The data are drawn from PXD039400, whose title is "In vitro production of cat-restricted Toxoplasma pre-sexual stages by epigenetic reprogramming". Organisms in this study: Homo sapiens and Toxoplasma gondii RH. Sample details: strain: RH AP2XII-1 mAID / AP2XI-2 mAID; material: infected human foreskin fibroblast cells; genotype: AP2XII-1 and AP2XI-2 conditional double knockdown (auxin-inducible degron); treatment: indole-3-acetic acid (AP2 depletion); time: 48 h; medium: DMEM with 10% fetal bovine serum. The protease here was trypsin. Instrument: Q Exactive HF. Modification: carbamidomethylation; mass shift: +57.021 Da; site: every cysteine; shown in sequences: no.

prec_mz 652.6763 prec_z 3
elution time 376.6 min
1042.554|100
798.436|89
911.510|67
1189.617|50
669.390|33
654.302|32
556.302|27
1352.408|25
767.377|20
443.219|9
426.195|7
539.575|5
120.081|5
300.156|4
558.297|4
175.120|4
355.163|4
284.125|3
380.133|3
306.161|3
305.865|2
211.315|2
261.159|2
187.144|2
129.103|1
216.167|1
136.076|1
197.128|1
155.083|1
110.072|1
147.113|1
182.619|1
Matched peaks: y1 +R = 175.120 | y2 +M = 306.161 | y3 +H = 443.219 | y4 +L = 556.302 | y5 +I = 669.390 | y6 +E = 798.436 | y7 +I = 911.510 | y8 +M = 1042.554 | y9 +F = 1189.617 | b2 +PG = 155.083 | b3 +E = 284.125 | b4 +A = 355.163 | b5 +A = 426.195 | b7 +LD = 654.302 | int LF = 261.159 | int ALD = 300.156 | imm(H) = 110.072 | imm(F) = 120.081
Top hit: PGEAALDLFMIEILHMR
Confidence: 99%
Molecular formula: C88H142N22O24S2 | Calculated monoisotopic mass: 1955.0009 Da | Intensity explained: 86% | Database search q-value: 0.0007 | From protein: Putative TCP-1 chaperonin (BN1205_009820, B9PVE9) | Protein positions: 184-200 | Species: Toxoplasma gondii | Measured neutral mass: 1955.007 Da | Order taken from the database: P1-G2, L6-D7